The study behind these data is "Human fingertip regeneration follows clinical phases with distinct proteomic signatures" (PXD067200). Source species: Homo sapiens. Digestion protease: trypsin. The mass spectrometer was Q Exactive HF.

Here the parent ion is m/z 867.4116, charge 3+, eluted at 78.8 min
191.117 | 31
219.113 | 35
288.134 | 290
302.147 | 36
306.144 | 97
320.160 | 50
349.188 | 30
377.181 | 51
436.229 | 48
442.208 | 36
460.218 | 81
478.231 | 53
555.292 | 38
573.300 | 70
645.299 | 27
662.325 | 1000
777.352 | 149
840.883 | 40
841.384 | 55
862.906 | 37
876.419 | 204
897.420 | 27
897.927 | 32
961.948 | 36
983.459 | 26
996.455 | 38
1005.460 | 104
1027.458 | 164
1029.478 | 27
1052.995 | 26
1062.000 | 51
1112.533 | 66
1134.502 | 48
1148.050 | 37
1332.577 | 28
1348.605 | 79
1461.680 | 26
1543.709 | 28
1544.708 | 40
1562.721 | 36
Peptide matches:
  GAFASLSELHC[+57.0215]DK[+58.0055]LHVDPENFR, very low, 35%
  other, moderate, 65%
Interpreted peaks:
y5	662.325
internal-FAS-H2O	288.134
y7	876.419
y6	777.352
internal-FAS	306.144
internal-AFAS	377.181
y3	436.229
y8-NH3	996.455
b15^2	862.906
internal-AF	219.113
internal-AF-CO	191.117
y5-NH3	645.299